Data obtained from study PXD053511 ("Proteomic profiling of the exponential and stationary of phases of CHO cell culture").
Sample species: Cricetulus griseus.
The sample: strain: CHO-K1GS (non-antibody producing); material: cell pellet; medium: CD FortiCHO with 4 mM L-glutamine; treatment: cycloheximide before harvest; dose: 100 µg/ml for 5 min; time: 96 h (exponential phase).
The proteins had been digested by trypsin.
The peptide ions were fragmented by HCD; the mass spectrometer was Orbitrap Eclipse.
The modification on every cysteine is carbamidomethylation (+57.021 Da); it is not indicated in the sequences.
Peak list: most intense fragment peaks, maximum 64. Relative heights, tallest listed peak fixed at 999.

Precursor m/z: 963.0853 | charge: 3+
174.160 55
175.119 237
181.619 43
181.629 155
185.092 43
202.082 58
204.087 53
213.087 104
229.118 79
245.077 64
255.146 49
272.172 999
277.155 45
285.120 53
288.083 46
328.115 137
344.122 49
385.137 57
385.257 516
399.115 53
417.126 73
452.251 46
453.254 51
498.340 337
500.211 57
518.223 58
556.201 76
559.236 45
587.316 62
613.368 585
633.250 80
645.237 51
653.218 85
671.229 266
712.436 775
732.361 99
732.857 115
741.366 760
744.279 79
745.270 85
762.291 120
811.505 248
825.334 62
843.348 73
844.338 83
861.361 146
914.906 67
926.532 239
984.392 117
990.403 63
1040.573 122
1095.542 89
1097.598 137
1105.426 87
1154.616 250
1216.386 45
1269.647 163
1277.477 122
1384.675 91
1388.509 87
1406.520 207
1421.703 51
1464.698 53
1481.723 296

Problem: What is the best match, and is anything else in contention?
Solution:
- NSTSGADEVEDGDEPDDGGNDVVDLLPR - 0.99

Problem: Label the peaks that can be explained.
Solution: 175.119 y1, 185.092 internal PD-CO, 202.082 b2, 213.087 internal PD, 229.118 internal EV, 245.077 internal DE, 255.146 y2-NH3, 272.172 y2, 285.120 b3-H2O, 288.083 internal DGD, 328.115 internal PDD, 344.122 internal DGGN, 385.137 internal PDDG, 385.257 y3, 417.126 internal EDGD, 498.340 y4, 500.211 b6-H2O, 518.223 b6, 556.201 internal PDDGGN, 613.368 y5, 633.250 b7, 712.436 y6, 732.361 y14-H2O++, 732.857 y14-NH3++, 741.366 y14++, 744.279 b8-H2O, 745.270 b8-NH3, 762.291 b8, 811.505 y7, 843.348 b9-H2O, 844.338 b9-NH3, 861.361 b9, 926.532 y8, 990.403 b10, 1040.573 y9, 1097.598 y10, 1105.426 b11, 1154.616 y11, 1269.647 y12, 1277.477 b13, 1384.675 y13, 1388.509 b14-H2O, 1406.520 b14, 1464.698 y14-NH3, 1481.723 y14